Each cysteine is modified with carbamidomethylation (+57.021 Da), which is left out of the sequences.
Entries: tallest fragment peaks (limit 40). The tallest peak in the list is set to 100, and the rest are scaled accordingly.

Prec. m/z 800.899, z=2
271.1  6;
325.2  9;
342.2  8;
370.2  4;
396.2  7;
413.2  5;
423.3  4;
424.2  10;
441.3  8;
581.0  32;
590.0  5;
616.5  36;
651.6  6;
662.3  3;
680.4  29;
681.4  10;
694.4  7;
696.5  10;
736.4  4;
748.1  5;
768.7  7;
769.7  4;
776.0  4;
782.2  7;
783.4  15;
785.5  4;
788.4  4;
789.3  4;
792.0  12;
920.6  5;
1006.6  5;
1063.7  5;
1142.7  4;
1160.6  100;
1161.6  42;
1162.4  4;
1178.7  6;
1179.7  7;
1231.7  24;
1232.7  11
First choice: VNGVAPGPIDGTAGM(ox)TK
Confidence: 90%
Modified residues: oxidation on M15 | Explained intensity: 72% | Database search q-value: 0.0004 | Protein match: 2,4-dienoyl-CoA reductase [(3E)-enoyl-CoA-producing] (CHLRE_17g731850v5, A0A2K3CR15) | Location: 190-206 | Taxon: Chlamydomonas reinhardtii | Precursor neutral mass: 1599.783 Da
Fragment annotation: 681.4 = y7+; 1006.6 = y10+; 1063.7 = y11+; 1160.6 = y12+; 581.0 = y12++; 1231.7 = y13+; 616.5 = y13++; 694.4 = y15++; 271.1 = b3+; 370.2 = b4+; 441.3 = b5+; 920.6 = b10+; 1142.7 = y12-H2O+; 423.3 = b5-H2O+; 424.2 = b5-NH3+; 788.4 = b9-NH3+; 342.2 = a4+; 413.2 = a5+; 1178.7 = a14+; 792.0 = p-H2O++; 1161.6 = y12+ iso1; 1232.7 = y13+ iso1

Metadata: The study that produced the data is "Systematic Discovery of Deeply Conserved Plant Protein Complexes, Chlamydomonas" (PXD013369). Sample species: Chlamydomonas reinhardtii. Sample conditions: run type: fraction series; strain: UTEX 2337 (cell wall-less); material: whole cells; extract: nuclear extract (CelLytic PN kit); method: size exclusion fractionation (BioSep-SEC-s4000), Orbitrap Fusion; fraction: 34. Cleaved with trypsin. Fragment tolerance: 0.5 m/z.